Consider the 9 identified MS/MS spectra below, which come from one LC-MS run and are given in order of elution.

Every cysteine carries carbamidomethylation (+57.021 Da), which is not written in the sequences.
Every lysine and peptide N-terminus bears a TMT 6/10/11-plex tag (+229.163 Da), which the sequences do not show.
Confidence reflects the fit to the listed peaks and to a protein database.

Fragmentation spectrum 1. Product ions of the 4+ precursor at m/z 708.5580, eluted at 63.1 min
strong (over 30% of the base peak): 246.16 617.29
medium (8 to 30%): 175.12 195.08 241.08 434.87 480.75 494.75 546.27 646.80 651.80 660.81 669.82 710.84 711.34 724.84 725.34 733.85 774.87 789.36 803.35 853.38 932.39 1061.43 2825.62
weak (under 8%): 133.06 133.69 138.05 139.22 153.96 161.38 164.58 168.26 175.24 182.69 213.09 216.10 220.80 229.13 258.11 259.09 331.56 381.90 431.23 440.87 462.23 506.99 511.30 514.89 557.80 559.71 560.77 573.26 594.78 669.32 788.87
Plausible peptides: {"ESRQEEMNSQQEEEEM(+15.99)ETDAR at M+1": "fairly high"}
Identified fragments: 175.12 (y1), 246.16 (y2), 462.23 (y4), 494.75 (b6(2+)), 617.29 (b8(2+)), 660.81 (b9(2+)), 724.84 (b10(2+)), 788.87 (b11(2+)), 853.38 (b12(2+)), 229.13 (y2-17), 573.26 (y5-18), 803.35 (y7-64), 932.39 (y8-64), 1061.43 (y9-64), 651.80 (b9-18(2+)), 216.10 (internal SQ), 241.08 (internal EE-18), 258.11 (internal QE), 259.09 (internal EE), 725.34 (b10(2+) 13C), 789.36 (b11(2+) 13C)

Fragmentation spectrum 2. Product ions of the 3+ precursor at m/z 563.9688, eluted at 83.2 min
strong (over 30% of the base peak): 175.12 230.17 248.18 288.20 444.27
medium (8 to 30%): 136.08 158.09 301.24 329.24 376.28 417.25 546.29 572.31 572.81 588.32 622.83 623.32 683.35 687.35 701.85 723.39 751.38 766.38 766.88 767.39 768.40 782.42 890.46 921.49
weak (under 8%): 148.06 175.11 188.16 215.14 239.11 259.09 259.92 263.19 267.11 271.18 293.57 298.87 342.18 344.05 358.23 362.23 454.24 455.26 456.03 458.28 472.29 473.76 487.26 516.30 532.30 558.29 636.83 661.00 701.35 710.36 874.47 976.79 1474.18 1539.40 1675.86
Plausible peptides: {"VDSGYRVHEELR at M+1": "high"}
Identified fragments: 175.12 (y1), 288.20 (y2), 417.25 (y3), 546.29 (y4), 683.35 (y5), 342.18 (y5(2+)), 782.42 (y6), 623.32 (y10(2+)), 329.24 (b1), 444.27 (b2), 588.32 (b4), 751.38 (b5), 454.24 (b6(2+)), 572.31 (b8(2+)), 636.83 (b9(2+)), 701.35 (b10(2+)), 158.09 (y1-17), 271.18 (y2-17), 921.49 (y7-17), 890.46 (b6-17), 301.24 (a1), 723.39 (a5), 239.11 (internal HE-28), 259.09 (internal EE), 267.11 (internal HE), 136.08 (immonium Y), 230.17 (intact tag), 572.81 (b8(2+) 13C), 701.85 (b10(2+) 13C)

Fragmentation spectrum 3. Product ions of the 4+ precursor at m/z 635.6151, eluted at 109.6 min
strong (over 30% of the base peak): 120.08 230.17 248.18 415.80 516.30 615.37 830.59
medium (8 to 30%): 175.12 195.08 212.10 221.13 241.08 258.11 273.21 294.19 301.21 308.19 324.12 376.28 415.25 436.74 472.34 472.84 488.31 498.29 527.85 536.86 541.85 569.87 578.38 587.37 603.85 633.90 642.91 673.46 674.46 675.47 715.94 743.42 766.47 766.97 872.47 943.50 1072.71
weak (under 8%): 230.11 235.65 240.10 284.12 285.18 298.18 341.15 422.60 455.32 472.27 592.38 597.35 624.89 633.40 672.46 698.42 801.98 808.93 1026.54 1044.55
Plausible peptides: {"ANTVQEATFQM(+15.99)ELPKK at M+1": "fairly high"}
Identified fragments: 376.28 (y1), 830.59 (y3), 415.80 (y3(2+)), 472.34 (y4(2+)), 1072.71 (y5), 536.86 (y5(2+)), 301.21 (b1), 415.25 (b2), 516.30 (b3), 615.37 (b4), 743.42 (b5), 872.47 (b6), 943.50 (b7), 1044.55 (b8), 527.85 (y5-18(2+)), 498.29 (b3-18), 597.35 (b4-18), 1026.54 (b8-18), 273.21 (a1), 488.31 (a3), 587.37 (a4), 230.11 (internal QE-28), 240.10 (internal QE-18), 258.11 (internal QE), 455.32 (internal PK), 120.08 (immonium F), 230.17 (intact tag), 472.84 (y4(2+) 13C)

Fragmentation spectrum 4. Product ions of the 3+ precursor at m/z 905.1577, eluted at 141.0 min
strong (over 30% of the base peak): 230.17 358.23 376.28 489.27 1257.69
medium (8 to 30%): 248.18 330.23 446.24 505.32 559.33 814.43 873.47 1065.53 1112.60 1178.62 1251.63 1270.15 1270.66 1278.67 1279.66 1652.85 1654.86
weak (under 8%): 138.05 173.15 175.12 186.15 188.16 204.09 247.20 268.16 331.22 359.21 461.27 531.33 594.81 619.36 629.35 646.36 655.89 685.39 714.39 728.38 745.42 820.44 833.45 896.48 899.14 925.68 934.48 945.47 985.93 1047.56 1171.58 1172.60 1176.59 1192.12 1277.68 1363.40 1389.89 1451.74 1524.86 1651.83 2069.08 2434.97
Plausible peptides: {"QMPVEMSRPAVPLLNSNNEK at M+1": "high"}
Identified fragments: 376.28 (y1), 505.32 (y2), 619.36 (y3), 820.44 (y5), 934.48 (y6), 1047.56 (y7), 1257.69 (y9), 629.35 (y9(2+)), 1524.86 (y12), 1112.60 (y18(2+)), 358.23 (b1), 489.27 (b2), 685.39 (b4), 814.43 (b5), 945.47 (b6), 594.81 (b8(2+)), 728.38 (b11(2+)), 833.45 (b13(2+)), 1171.58 (b8-17), 330.23 (a1), 461.27 (a2), 899.14 (precursor-17(3+)), 268.16 (internal PAV), 230.17 (intact tag)

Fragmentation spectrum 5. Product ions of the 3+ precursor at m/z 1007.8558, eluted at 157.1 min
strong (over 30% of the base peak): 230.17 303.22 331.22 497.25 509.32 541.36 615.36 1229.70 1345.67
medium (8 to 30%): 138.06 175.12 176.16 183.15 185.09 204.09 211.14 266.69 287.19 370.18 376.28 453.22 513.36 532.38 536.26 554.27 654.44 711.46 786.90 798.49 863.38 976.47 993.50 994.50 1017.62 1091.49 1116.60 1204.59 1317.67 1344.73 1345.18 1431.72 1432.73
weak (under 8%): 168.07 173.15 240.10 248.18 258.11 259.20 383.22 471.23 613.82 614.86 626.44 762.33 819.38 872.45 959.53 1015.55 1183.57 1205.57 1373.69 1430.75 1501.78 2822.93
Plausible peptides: {"TPIIGSCGTQEQALLIDLTSNSCRR at M+2": "fairly high"}
Identified fragments: 175.12 (y1), 993.50 (y8), 497.25 (y8(2+)), 1183.57 (y21(2+)), 1345.18 (y24(2+)), 331.22 (b1), 541.36 (b3), 654.44 (b4), 711.46 (b5), 798.49 (b6), 1015.55 (b8), 1116.60 (b9), 1373.69 (b11), 762.33 (y6-17), 863.38 (y7-17), 976.47 (y8-17), 1091.49 (y9-17), 1204.59 (y10-17), 1317.67 (y11-17), 1430.75 (y12-17), 1501.78 (y13-17), 994.50 (y17-17(2+)), 303.22 (a1), 513.36 (a3), 626.44 (a4), 230.17 (intact tag)

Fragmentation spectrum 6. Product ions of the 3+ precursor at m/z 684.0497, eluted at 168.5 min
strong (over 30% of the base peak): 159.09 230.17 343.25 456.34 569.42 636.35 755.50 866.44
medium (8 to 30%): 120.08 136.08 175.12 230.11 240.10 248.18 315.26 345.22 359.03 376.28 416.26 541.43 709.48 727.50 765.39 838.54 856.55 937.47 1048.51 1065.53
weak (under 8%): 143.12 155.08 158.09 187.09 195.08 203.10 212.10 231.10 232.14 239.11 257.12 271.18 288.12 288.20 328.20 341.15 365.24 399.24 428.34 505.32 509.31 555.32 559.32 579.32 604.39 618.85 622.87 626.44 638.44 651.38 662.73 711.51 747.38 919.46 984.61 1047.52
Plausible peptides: {"LLLWTQQATEGYAGIR at M+1": "high"}
Identified fragments: 175.12 (y1), 288.20 (y2), 345.22 (y3), 416.26 (y4), 579.32 (y5), 636.35 (y6), 765.39 (y7), 866.44 (y8), 937.47 (y9), 1065.53 (y10), 343.25 (b1), 456.34 (b2), 569.42 (b3), 755.50 (b4), 856.55 (b5), 984.61 (b6), 158.09 (y1-17), 271.18 (y2-17), 328.20 (y3-17), 399.24 (y4-17), 747.38 (y7-18), 919.46 (y9-18), 1047.52 (y10-18), 1048.51 (y10-17), 838.54 (b5-18), 315.26 (a1), 428.34 (a2), 541.43 (a3), 727.50 (a4), 203.10 (internal TE-28), 212.10 (internal TQ-18), 230.11 (internal TQ), 231.10 (internal TE), 257.12 (internal QQ), 288.12 (internal TEG), 136.08 (immonium Y), 159.09 (immonium W), 230.17 (intact tag)

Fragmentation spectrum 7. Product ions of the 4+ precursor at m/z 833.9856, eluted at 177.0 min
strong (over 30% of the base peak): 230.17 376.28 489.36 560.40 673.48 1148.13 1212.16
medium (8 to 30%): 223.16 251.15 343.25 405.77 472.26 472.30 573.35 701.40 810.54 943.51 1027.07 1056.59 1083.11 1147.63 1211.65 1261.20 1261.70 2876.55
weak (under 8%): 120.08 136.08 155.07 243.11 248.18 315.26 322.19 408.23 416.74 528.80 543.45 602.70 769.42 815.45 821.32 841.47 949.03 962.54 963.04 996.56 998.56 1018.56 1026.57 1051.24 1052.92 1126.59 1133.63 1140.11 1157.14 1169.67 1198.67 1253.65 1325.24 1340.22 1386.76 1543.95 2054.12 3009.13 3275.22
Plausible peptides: {"IETQNQLLGIADRLEAGLEQVHLALK at M+2": "high"}
Identified fragments: 376.28 (y1), 489.36 (y2), 560.40 (y3), 673.48 (y4), 810.54 (y5), 405.77 (y5(2+)), 602.70 (y14(3+)), 343.25 (b1), 472.30 (b2), 573.35 (b3), 701.40 (b4), 815.45 (b5), 943.51 (b6), 1056.59 (b7), 1169.67 (b8), 841.47 (b13(2+)), 962.54 (b15(2+)), 1026.57 (b17(2+)), 1083.11 (b18(2+)), 1147.63 (b19(2+)), 1211.65 (b20(2+)), 1261.20 (b21(2+)), 315.26 (a1), 223.16 (internal HL-28), 243.11 (internal QN), 251.15 (internal HL), 322.19 (internal HLA), 230.17 (intact tag), 963.04 (b15(2+) 13C), 1027.07 (b17(2+) 13C), 1148.13 (b19(2+) 13C), 1212.16 (b20(2+) 13C), 1261.70 (b21(2+) 13C)

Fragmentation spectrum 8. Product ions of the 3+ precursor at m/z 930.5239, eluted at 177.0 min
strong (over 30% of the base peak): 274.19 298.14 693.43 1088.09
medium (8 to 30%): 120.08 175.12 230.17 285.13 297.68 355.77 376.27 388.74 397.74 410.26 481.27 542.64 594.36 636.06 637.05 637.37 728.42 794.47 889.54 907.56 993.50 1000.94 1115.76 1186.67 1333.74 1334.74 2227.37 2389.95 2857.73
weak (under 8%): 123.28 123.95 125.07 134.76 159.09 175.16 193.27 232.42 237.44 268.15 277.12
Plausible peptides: {"NHLVTLPEAIHFLTEIEVLDVR at M+2": "fairly high"}
Identified fragments: 175.12 (y1), 274.19 (y2), 1186.67 (y10), 1333.74 (y11), 481.27 (b2), 594.36 (b3), 297.68 (b3(2+)), 693.43 (b4), 794.47 (b5), 397.74 (b5(2+)), 907.56 (b6), 388.74 (b5-18(2+)), 889.54 (b6-18), 285.13 (internal HF), 298.14 (internal PEA), 120.08 (immonium F), 230.17 (intact tag), 1334.74 (y11 13C)

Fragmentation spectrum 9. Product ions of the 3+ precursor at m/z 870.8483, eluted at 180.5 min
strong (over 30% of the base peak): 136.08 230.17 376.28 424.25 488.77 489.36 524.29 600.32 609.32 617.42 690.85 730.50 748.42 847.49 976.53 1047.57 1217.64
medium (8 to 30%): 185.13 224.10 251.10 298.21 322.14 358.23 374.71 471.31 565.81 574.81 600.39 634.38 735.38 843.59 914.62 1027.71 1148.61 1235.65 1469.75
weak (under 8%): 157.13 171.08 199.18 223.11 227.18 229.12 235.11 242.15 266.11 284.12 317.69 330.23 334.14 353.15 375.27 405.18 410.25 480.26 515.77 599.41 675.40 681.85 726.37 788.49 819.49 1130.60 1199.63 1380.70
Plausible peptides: {"QLYNVEATSYALLALLQLK at M+1": "high"}
Identified fragments: 376.28 (y1), 489.36 (y2), 617.42 (y3), 730.50 (y4), 843.59 (y5), 914.62 (y6), 1027.71 (y7), 358.23 (b1), 471.31 (b2), 634.38 (b3), 748.42 (b4), 847.49 (b5), 976.53 (b6), 1047.57 (b7), 1148.61 (b8), 1235.65 (b9), 1469.75 (b11), 599.41 (y3-18), 600.39 (y3-17), 1130.60 (b8-18), 1217.64 (b9-18), 1380.70 (b10-18), 330.23 (a1), 819.49 (a5), 157.13 (internal AL-28), 185.13 (internal AL), 199.18 (internal LL-28), 223.11 (internal SY-28), 227.18 (internal LL), 229.12 (internal VE), 235.11 (internal YA), 242.15 (internal LQ), 251.10 (internal SY), 298.21 (internal ALL), 322.14 (internal SYA), 136.08 (immonium Y), 230.17 (intact tag)

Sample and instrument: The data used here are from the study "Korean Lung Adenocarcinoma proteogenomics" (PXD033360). organism=Homo sapiens. Sample conditions: material: lung tissue; clinical group: never-smoker lung adenocarcinoma without EGFR or ALK alteration; extract: tryptic peptides, high-pH reversed-phase fraction, global proteome; fraction: 6. The protein sample was treated with trypsin for digestion. The measurements used Q Exactive as the mass spectrometer and HCD for fragmentation.